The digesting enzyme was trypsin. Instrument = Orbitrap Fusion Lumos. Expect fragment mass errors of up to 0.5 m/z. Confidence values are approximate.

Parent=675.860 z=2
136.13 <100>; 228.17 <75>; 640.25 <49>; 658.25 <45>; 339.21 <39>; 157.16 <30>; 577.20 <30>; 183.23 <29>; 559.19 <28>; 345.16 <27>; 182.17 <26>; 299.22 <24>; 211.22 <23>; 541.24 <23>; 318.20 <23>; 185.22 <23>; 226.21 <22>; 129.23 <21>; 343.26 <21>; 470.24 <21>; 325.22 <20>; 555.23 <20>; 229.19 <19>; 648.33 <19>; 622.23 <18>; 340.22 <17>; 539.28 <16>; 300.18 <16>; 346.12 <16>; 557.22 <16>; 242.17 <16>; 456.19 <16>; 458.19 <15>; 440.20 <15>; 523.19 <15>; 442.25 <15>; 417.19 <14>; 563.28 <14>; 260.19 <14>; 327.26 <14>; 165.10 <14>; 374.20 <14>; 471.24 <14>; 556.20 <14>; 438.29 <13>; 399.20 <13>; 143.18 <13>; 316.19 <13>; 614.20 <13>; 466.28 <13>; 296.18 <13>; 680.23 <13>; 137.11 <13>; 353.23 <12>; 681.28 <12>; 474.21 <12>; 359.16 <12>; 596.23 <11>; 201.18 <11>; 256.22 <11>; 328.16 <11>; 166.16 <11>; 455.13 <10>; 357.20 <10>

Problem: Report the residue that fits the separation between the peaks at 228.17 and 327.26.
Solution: Difference 99.09, in line with valine (V) (residue mass 99.07).

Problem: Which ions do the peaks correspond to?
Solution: 182.17 -> y1, 345.16 -> y2, 458.19 -> y3, 555.23 -> y4, 157.16 -> b2, 228.17 -> b3, 327.26 -> b4, 129.23 -> a2, 299.22 -> a4, 136.13 -> Imm-Y

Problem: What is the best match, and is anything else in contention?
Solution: GVAVPQIMPLYY - 99%

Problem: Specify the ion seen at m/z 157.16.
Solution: Peak at m/z 157.16, assigned b2: the first 2 residues (GV), charge 1+.